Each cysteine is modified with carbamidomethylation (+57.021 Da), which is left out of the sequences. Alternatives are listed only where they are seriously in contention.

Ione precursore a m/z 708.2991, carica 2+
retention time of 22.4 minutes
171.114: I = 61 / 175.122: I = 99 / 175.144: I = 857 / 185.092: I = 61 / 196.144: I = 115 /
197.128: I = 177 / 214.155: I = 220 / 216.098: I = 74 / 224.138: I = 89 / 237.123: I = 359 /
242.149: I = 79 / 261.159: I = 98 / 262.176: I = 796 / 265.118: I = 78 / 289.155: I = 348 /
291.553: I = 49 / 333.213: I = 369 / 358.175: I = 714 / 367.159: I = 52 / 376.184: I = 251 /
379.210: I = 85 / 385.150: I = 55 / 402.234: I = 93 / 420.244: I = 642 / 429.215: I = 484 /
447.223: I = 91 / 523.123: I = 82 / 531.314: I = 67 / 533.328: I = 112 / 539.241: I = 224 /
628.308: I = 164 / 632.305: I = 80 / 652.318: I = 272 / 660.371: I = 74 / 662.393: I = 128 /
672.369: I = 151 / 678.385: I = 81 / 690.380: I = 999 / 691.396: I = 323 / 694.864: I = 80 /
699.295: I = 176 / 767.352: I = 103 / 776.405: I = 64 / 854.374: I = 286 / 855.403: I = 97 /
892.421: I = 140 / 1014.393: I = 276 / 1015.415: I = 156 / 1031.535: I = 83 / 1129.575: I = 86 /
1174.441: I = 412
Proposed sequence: QICCSDICGFR, 99%
Modifications: only the fixed ones | Calculated mass: 1414.5792 Da | Precursor error: +3.2 ppm | From protein: Antileukoproteinase (SLPI, M3Z1R4) | Residues: 61-71
Fragment assignments:
171.114: I = 61 [?] / 175.122: I = 99 [y(1)] / 175.144: I = 857 [?] / 185.092: I = 61 [?] / 196.144: I = 115 [?] /
197.128: I = 177 [?] / 214.155: I = 220 [a(2)] / 216.098: I = 74 [?] / 224.138: I = 89 [b(2)-H2O] / 237.123: I = 359 [?] /
242.149: I = 79 [b(2)] / 261.159: I = 98 [?] / 262.176: I = 796 [?] / 265.118: I = 78 [?] / 289.155: I = 348 [?] /
291.553: I = 49 [?] / 333.213: I = 369 [?] / 358.175: I = 714 [?] / 367.159: I = 52 [?] / 376.184: I = 251 [?] /
379.210: I = 85 [y(3)] / 385.150: I = 55 [b(3)-NH3] / 402.234: I = 93 [?] / 420.244: I = 642 [?] / 429.215: I = 484 [?] /
447.223: I = 91 [?] / 523.123: I = 82 [?] / 531.314: I = 67 [?] / 533.328: I = 112 [?] / 539.241: I = 224 [y(4)] /
628.308: I = 164 [?] / 632.305: I = 80 [?] / 652.318: I = 272 [y(5)] / 660.371: I = 74 [?] / 662.393: I = 128 [?] /
672.369: I = 151 [?] / 678.385: I = 81 [?] / 690.380: I = 999 [?] / 691.396: I = 323 [?] / 694.864: I = 80 [?] /
699.295: I = 176 [parent-H2O^2] / 767.352: I = 103 [y(6)] / 776.405: I = 64 [?] / 854.374: I = 286 [y(7)] / 855.403: I = 97 [?] /
892.421: I = 140 [?] / 1014.393: I = 276 [?] / 1015.415: I = 156 [?] / 1031.535: I = 83 [?] / 1129.575: I = 86 [?] /
1174.441: I = 412 [y(9)]

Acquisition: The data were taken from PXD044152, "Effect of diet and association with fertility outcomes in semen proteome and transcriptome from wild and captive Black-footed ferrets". Material from Mustela nigripes was analysed. The proteins had been digested by trypsin.